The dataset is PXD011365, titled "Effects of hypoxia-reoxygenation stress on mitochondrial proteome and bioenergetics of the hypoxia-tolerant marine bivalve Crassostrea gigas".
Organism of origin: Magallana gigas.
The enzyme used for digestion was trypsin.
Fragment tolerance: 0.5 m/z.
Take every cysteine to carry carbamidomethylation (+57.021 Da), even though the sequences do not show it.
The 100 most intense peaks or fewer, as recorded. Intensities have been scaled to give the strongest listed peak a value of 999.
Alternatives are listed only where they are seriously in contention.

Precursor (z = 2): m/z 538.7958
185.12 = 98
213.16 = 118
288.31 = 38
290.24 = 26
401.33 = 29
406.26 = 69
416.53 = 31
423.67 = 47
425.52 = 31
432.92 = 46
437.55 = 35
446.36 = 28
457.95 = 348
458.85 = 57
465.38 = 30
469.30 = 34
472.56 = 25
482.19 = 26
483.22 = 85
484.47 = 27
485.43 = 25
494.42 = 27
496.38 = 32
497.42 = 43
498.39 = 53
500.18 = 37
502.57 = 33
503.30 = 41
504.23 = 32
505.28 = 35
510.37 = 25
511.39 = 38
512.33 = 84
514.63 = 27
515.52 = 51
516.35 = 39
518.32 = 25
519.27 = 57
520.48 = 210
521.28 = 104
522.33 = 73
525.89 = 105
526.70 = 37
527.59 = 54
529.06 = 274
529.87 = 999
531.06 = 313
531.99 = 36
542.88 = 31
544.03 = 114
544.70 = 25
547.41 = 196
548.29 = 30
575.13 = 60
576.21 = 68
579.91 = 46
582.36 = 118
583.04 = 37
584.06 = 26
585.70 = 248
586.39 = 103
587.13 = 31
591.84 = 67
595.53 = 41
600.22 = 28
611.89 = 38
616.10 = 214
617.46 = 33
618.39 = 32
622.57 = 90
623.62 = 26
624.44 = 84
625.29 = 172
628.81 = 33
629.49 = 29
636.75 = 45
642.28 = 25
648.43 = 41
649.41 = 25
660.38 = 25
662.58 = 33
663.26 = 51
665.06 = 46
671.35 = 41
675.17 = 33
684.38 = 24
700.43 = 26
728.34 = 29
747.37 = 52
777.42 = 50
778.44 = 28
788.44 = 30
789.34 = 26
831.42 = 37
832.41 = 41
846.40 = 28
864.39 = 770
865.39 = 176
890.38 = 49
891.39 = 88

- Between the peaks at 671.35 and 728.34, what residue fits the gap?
  Gap of 56.99 observed, consistent with residue mass 57.02 for glycine (G).

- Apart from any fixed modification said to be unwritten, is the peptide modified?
  No, none.

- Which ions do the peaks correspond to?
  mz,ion
185.12,a2
213.16,b2
406.26,y4
519.27,y5
529.87,parent-H2O²⁺
648.43,y6
671.35,b6
728.34,b7
777.42,y7
778.44,y7 13C
846.40,y8-H2O
864.39,y8
865.39,y8 13C

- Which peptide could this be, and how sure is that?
    VLSEEIGTTK - 0.99

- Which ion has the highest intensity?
  The peak at m/z 529.87 is parent-H2O²⁺: the whole peptide after loss of water.

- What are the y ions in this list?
  y4, y5, y6, y7 and y8.

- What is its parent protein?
  protein-synthesizing GTPase (CGI_10011289, K1PYS4), residues 4 to 13; number of other genes with the same peptide: 1.

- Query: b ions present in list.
  b2, b6 and b7.